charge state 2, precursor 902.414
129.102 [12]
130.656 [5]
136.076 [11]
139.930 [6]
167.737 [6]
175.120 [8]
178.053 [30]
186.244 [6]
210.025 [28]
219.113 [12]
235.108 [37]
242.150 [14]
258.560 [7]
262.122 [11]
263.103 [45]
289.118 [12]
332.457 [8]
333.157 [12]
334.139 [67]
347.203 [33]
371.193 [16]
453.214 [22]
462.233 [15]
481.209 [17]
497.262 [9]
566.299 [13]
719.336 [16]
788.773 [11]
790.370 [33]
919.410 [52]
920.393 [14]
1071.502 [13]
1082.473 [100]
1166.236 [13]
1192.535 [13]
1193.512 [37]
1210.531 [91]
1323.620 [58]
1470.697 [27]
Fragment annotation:
| m/z | ion |
|---|---|
| 175.120 | y1 |
| 347.203 | y3 |
| 462.233 | y4 |
| 719.336 | y6 |
| 790.370 | y7 |
| 919.410 | y8 |
| 1082.473 | y9 |
| 1210.531 | y10 |
| 1323.620 | y11 |
| 1470.697 | y12 |
| 263.103 | b2 |
| 334.139 | b3 |
| 481.209 | b4 |
| 1192.535 | y10-H2O |
| 1193.512 | y10-NH3 |
| 235.108 | a2 |
| 453.214 | a4 |
| 219.113 | internal-FA |
| 242.150 | internal-IQ |
| 136.076 | Imm-Y |
Matches:
- N[Deamidated]FAFIQYEAQEDATR	95%
Calculated monoisotopic mass: 1802.8111 Da | Explained intensity: 75% | Precursor neutral mass: 1802.813 Da

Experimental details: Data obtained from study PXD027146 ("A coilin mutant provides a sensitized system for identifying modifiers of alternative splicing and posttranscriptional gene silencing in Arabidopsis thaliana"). This sample is of Arabidopsis thaliana origin. Sample details: strain: Col-0; material: seedlings; time: 2 weeks old. Proteins were digested with trypsin. Instrument: Q Exactive; fragmentation: HCD.